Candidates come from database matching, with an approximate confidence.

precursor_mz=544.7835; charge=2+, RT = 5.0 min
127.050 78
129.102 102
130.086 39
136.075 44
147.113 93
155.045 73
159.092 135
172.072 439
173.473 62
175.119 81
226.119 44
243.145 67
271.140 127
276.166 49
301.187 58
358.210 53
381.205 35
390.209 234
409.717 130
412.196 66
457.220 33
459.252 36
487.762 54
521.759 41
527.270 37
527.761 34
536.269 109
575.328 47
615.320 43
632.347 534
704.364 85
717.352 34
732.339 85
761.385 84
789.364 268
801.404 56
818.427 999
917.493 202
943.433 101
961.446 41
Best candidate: GNVWK(gg)NTR
Reliability: almost certain
Mods: a diglycine remnant of ubiquitin on K5 | Calculated mass: 1087.5523 Da | Error: +0.1 ppm | Cleavages seen: 6 of 7 | Measured neutral mass: 1087.552 Da | Order not shown by the fragments: G1-N2
Assigned peaks:
  175.119 y1
  276.166 y2
  390.209 y3
  632.347 y4
  818.427 y5
  409.717 y5++
  917.493 y6
  459.252 y6++
  172.072 b2
  271.140 b3
  457.220 b4
  615.320 y4-NH3
  801.404 y5-NH3
  155.045 b2-NH3
  243.145 a3
  536.269 precursor-NH3++
  159.092 immonium W

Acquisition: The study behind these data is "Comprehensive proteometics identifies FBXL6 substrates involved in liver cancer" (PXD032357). Sample species: Mus musculus. Sample details: material: liver tissue; health: tumour-adjacent tissue. Enzyme: trypsin. Instrument: Orbitrap Fusion, HCD.